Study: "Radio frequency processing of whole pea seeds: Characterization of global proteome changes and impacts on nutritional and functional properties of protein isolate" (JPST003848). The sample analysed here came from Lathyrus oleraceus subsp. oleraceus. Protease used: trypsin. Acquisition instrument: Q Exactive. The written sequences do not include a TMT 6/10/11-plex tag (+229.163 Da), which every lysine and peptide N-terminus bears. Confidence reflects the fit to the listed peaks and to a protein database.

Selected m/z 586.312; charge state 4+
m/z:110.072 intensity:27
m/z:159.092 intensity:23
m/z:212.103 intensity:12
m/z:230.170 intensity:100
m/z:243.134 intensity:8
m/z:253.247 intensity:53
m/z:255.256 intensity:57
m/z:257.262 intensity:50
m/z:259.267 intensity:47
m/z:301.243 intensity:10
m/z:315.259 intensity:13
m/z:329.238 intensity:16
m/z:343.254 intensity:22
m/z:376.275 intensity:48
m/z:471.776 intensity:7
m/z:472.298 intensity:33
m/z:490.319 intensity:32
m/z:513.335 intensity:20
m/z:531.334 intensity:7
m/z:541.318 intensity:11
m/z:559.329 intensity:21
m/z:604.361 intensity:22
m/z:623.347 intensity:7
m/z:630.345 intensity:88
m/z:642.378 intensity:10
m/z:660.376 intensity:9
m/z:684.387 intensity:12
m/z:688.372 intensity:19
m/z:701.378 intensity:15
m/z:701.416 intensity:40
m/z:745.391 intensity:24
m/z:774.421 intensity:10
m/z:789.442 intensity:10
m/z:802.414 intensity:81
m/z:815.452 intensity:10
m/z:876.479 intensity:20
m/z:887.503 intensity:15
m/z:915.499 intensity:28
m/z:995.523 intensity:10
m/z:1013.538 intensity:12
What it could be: {"VWDALTGDELHSFEHK": 0.99}
Modifications: only the fixed ones
Intensity explained: 39%
Backbone bonds with an ion: 9 of 15
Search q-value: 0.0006
Protein match: Serine-threonine kinase receptor-associated protein (KIW84_010654, A0A9D4YMQ2)
Organism: Pisum sativum
Measured neutral mass: 2341.219 Da
Residues the ladder does not order: W2-D3, L5-L10
Fragment matches: 376.28 [y1] | 513.34 [y2] | 642.38 [y3] | 789.44 [y4] | 876.48 [y5] | 1013.54 [y6] | 329.24 [b1] | 630.35 [b3] | 701.38 [b4] | 995.52 [y6-H2O] | 301.24 [a1] | 110.07 [imm. H] | 159.09 [imm. W] | 230.17 [whole tag]